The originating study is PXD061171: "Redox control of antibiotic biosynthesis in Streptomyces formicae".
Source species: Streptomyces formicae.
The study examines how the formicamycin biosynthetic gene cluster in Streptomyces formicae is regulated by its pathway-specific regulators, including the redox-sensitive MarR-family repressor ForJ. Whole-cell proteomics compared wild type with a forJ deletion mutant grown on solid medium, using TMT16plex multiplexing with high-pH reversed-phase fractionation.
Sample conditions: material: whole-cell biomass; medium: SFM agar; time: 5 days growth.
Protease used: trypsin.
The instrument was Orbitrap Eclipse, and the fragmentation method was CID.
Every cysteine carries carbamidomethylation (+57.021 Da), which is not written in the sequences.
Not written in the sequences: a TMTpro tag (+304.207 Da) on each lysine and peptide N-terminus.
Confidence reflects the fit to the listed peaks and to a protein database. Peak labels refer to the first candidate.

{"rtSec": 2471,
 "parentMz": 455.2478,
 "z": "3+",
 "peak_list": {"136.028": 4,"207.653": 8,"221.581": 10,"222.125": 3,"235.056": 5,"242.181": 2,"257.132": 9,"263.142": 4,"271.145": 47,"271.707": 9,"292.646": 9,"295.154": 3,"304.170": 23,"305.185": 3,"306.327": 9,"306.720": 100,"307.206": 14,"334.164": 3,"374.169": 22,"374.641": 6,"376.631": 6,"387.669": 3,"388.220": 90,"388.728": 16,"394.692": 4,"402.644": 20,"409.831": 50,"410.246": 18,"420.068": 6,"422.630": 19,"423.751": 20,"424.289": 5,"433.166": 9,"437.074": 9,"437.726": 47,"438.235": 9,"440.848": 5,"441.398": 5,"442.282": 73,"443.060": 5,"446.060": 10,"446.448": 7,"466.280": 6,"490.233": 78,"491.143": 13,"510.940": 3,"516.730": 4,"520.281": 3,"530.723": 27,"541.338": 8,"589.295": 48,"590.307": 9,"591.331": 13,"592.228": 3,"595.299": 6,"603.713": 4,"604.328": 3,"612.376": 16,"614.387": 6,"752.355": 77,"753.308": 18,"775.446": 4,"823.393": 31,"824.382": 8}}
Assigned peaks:
388.22: b4++
490.23: y4
752.36: y6
442.28: b1
589.30: y5
823.39: y7
304.17: y2
612.38: b3
388.73: b4++ 13C
590.31: y5 13C
541.34: b2
466.28: b6++
595.30: b8++
263.14: int YV
775.45: b4
295.15: y5++
Proposed peptide: HVAYVGEER (confident)
PTMs: only the fixed ones
Elemental formula: C54[13C]7H95N15[15N]2O18
Calculated mass: 1362.7217 Da
Precursor mass error: -0.1 ppm
Matched intensity: 44%
Bonds covered: 8 of 8
From protein: Putative lipoprotein (KY5_3817c, A0A291QBK1)
Residues: 164-172
Residues whose order the peaks leave open: none